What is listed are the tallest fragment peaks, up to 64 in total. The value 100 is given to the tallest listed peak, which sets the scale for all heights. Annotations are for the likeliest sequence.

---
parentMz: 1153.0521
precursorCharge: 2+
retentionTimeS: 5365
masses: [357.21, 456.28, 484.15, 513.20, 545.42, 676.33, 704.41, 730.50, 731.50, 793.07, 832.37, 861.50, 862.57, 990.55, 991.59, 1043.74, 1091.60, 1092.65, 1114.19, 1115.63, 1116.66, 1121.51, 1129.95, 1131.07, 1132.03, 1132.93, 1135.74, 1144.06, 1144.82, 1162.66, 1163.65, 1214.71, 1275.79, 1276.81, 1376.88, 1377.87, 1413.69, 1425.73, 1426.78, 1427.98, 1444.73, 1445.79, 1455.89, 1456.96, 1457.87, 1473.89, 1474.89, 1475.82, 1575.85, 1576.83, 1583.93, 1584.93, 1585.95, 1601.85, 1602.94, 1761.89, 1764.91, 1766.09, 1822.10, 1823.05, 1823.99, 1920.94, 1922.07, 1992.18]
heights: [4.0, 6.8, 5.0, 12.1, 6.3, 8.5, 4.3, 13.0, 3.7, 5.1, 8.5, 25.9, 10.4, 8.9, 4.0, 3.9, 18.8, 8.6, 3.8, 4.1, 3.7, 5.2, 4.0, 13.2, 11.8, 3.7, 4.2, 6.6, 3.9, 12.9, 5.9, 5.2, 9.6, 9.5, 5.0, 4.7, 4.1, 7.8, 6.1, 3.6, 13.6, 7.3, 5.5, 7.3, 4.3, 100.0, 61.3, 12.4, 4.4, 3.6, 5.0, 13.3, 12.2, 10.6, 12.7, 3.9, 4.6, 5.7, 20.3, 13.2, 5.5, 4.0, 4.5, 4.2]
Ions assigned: 545.42 -> y4 | 730.50 -> y6 +GQ | 861.50 -> y7 +M | 990.55 -> y8 +E | 1091.60 -> y9 +T | 1162.66 -> y10 +A | 1275.79 -> y11 +L | 1376.88 -> y12 +T | 1473.89 -> y13 +P | 1601.85 -> y14 +Q | 1764.91 -> y15 +Y | 1822.10 -> y16 +G | 1920.94 -> y17 +V | 1992.18 -> y18 +A | 704.41 -> b7 | 832.37 -> b8 +Q | 1214.71 -> b12 | 1444.73 -> b14 +TE | 1575.85 -> b15 +M | 1455.89 -> y13-H2O | 1583.93 -> y14-H2O | 1584.93 -> y14-NH3 | 357.21 -> a4 | 456.28 -> a5 | 513.20 -> a6 | 676.33 -> a7 | 1115.63 -> a11 | 1144.06 -> precursor-H2O^2+ | 731.50 -> y6 isotope | 862.57 -> y7 isotope | 991.59 -> y8 isotope | 1092.65 -> y9 isotope | 1163.65 -> y10 isotope | 1276.81 -> y11 isotope | 1377.87 -> y12 isotope | 1445.79 -> b14 isotope | 1474.89 -> y13 isotope | 1576.83 -> b15 isotope | 1585.95 -> y14-NH3 isotope | 1602.94 -> y14 isotope | 1766.09 -> y15 isotope | 1823.05 -> y16 isotope | 1922.07 -> y17 isotope
Peptide candidates:
1. M[Oxidation]PS[Dehydrated]AVGYQPTLATEMGQLQER (80%)
2. MP[Oxidation]S[Dehydrated]AVGYQPTLATEMGQLQER (5%)
3. anything else (15%)
From protein: ATP synthase subunit beta (atpD, A6QIU7)
Location: 268-288
Observed mass: 2304.090 Da

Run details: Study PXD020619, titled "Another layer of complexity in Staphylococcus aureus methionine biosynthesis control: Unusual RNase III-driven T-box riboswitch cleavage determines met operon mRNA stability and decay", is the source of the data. The sample originates from Staphylococcus aureus subsp. aureus str. Newman. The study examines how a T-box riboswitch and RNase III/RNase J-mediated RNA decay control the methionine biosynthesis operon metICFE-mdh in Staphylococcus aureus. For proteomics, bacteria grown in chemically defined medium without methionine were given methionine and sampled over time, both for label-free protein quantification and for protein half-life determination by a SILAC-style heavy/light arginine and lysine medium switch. Sample conditions: strain: Newman; material: cells; medium: chemically defined medium without methionine; treatment: methionine addition after methionine deprivation; dose: 10 mM methionine; time: 60 min after methionine addition; method: Orbitrap Elite, label-free. Proteins were proteolysed with trypsin. Ions fragmented via CID. Fragment masses are of low resolution, good to about 0.5 m/z.